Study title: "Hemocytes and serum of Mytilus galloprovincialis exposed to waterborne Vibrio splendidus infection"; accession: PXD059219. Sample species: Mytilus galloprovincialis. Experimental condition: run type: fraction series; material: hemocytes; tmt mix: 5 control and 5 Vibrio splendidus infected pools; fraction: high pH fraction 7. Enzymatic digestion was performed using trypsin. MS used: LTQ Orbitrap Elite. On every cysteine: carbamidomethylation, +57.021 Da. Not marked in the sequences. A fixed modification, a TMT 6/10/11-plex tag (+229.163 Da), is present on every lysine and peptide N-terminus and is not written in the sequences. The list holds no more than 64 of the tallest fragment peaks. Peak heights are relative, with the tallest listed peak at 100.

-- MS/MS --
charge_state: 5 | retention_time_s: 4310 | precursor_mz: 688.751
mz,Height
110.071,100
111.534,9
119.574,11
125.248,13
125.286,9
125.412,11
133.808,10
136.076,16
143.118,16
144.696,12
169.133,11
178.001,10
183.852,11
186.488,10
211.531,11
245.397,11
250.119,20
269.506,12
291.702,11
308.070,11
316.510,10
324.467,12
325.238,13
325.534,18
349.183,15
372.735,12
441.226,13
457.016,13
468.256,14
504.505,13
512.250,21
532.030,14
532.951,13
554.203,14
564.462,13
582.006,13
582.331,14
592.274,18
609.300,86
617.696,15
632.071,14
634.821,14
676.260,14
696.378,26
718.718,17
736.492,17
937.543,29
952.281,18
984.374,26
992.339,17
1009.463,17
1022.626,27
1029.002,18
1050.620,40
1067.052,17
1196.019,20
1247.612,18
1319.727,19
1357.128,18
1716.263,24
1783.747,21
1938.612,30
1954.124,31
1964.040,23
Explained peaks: 349.183 = y3 +SSR | 512.250 = y4 +Y | 609.300 = y5 +P | 1009.463 = y9 | 291.702 = b3^2 +VRP | 937.543 = b7 | 1050.620 = b8 +I | 592.274 = y5-NH3 | 1022.626 = a8 | 468.256 = internal DPVR | 110.071 = immonium H | 136.076 = immonium Y
ID: VRPNPGSIHNYDPVRDQQQNQGTPYSSR 90%
PTMs: only the fixed ones; Formula: C143[13C]4H228N47[15N]O48; Calculated monoisotopic mass: 3438.6980 Da; Explained intensity: 33%; Bond coverage: 7 of 27; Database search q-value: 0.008; Protein match: Nebulin (MGAL_10B004626, A0A8B6GWS1); Residues: 312-339; Organism: Mytilus galloprovincialis; Order not shown by the fragments: V1-P3, N4-S7, H9-Q19, N20-T23, S26-R28